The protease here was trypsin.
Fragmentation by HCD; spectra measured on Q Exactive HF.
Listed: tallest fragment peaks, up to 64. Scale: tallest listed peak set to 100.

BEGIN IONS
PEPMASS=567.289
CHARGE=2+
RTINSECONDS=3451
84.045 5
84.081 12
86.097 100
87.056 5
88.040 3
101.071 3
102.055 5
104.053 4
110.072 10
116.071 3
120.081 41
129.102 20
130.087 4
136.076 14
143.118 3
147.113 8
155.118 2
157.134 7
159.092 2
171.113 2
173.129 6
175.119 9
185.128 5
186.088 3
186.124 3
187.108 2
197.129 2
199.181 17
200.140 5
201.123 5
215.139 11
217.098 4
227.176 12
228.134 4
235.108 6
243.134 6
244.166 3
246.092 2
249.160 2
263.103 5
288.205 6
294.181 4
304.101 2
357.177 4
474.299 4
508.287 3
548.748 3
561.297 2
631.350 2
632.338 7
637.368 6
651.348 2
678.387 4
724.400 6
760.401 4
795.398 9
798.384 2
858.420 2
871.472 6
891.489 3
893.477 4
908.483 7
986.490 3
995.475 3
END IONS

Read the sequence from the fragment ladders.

The precursor's neutral mass is 1132.563 Da, given m/z 567.289 and charge 2+.

y series, C-terminal residue first, counted from water plus a proton (19.018):
y1 175.119: +156.101 = R
y(n) 474.299: +299.180 = a gap consistent with L/I + W
y(n) 637.368: +163.069 = Y
y(n) 724.400: +87.032 = S
y(n) 871.472: +147.072 = F
y(n) 986.490: +115.018 = D
Step from the final y ion to the whole peptide (MH+): 147.08 = F

What the steps support is FDFSY{299.180}R; they leave the rest open.

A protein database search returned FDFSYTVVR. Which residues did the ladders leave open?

The gap of 299.180 is TVV, calculated 299.185.
The peptide's calculated mass is 1132.555 Da.

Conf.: good
Peaks accounted for: imm D = 88.040; imm F = 120.081; imm Y = 136.076; y1 = 175.119; a2 = 235.108; b2 = 263.103; y4 = 474.299; y5 = 637.368; y6 = 724.400; y7 = 871.472; y8 = 986.490